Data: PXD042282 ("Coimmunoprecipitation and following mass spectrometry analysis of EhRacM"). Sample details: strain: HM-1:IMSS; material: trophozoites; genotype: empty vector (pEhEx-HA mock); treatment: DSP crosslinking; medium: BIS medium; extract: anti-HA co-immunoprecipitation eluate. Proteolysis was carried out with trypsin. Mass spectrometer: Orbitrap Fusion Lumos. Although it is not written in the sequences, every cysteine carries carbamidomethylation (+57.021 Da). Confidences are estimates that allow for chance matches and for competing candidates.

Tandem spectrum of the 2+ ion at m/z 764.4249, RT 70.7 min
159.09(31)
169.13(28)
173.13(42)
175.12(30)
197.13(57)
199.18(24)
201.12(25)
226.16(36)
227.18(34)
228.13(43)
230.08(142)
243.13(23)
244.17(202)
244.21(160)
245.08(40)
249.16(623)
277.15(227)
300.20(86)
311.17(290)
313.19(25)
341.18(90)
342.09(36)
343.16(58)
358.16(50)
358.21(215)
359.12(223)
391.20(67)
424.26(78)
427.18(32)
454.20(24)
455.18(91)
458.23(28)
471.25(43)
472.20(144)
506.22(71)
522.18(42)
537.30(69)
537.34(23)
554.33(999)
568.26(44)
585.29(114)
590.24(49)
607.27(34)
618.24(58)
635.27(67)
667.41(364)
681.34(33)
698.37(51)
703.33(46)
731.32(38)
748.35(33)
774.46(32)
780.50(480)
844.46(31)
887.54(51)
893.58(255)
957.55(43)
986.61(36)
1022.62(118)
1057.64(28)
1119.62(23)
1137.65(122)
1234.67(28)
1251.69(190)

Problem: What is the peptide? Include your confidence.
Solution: YLNDEILLPVNPK [0.99]

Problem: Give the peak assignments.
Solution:
* 554.33 = y5
* 249.16 = a2
* 780.50 = y7
* 667.41 = y6
* 311.17 = internal PVN
* 893.58 = y8
* 277.15 = b2
* 359.12 = internal NDE
* 358.21 = y3
* 244.17 = y2
* 1251.69 = y11
* 472.20 = internal LNDE
* 230.08 = internal ND
* 1137.65 = y10
* 1022.62 = y9
* 341.18 = y3-NH3
* 424.26 = internal LPVN
* 506.22 = b4
* 537.30 = y5-NH3
* 635.27 = b5
* 391.20 = b3
* 618.24 = b5-NH3
* 343.16 = internal LND
* 197.13 = internal PV
* 228.13 = internal LN
* 471.25 = internal DEIL
* 245.08 = internal DE
* 731.32 = b6-NH3
* 226.16 = y2-H2O
* 607.27 = a5
* 227.18 = internal IL
* 748.35 = b6
* 169.13 = internal PV-CO
* 1234.67 = y11-NH3
* 199.18 = internal IL-CO
* 243.13 = internal EI